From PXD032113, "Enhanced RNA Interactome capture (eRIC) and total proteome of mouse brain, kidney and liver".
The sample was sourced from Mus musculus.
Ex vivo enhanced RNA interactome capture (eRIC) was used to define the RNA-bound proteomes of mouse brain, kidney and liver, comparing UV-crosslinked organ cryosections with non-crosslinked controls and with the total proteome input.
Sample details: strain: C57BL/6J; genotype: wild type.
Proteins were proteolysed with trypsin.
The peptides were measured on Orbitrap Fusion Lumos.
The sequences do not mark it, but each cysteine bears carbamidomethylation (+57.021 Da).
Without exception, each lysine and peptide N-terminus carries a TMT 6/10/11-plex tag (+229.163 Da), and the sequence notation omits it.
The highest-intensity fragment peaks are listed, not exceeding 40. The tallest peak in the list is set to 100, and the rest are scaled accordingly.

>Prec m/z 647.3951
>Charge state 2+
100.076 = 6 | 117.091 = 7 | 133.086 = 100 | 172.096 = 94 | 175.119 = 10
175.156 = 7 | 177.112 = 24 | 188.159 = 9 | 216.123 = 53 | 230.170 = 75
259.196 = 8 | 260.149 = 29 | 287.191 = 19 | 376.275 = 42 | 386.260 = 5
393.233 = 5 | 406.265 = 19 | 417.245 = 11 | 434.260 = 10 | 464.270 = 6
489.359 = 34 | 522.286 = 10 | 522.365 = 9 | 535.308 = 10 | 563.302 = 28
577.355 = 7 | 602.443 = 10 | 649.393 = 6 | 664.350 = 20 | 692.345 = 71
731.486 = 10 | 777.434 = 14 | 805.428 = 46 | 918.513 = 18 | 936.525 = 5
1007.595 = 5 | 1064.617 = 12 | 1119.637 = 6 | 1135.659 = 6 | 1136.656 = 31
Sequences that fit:
- GFEEIIK | 99%
Modified residues: only the fixed ones; Precursor error: +0.8 ppm; Intensity explained: 49%; Order not shown by the fragments: none
What each peak is: {"230.170": "whole tag", "259.196": "a1", "287.191": "b1", "376.275": "y1", "406.265": "a2", "434.260": "b2", "489.359": "y2", "535.308": "a3", "563.302": "b3", "602.443": "y3", "664.350": "a4", "692.345": "b4", "731.486": "y4", "777.434": "a5", "805.428": "b5", "918.513": "b6", "1007.595": "y6"}